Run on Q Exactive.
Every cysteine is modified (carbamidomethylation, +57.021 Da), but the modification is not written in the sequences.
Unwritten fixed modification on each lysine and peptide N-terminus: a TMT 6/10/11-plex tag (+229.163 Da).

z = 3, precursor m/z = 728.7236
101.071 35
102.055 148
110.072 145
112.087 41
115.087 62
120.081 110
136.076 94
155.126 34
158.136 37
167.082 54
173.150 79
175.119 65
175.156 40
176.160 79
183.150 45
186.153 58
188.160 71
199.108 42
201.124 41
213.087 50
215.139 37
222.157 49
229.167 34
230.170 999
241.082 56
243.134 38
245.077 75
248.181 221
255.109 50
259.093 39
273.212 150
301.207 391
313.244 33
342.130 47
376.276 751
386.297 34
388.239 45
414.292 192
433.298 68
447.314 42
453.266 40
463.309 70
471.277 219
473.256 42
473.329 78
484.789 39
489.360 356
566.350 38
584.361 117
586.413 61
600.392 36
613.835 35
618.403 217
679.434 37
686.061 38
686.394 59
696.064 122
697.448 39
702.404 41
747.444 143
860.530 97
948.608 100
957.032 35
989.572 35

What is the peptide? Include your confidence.
  AST(+79.97)LLRDEELEEIK | 95%

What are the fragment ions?
376.28	y1
489.36	y2
618.40	y3
747.44	y4
860.53	y5
989.57	y6
301.21	b1
388.24	b2
600.39	y3-H2O
471.28	b3-H3PO4
584.36	b4-H3PO4
697.45	b5-H3PO4
484.79	b7-H3PO4^2
613.84	b9-H3PO4^2
273.21	a1
696.06	parent-H3PO4^3
215.14	int(EL-CO)
241.08	int(EE-H2O)
243.13	int(EL)
245.08	int(DE)
259.09	int(EE)
102.06	immonium E
112.09	immonium R-NH3
230.17	tag ion

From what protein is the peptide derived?
Calcineurin B homologous protein 1 (CHP1, Q99653), residues 5 to 18.

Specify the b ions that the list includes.
b1 and b2.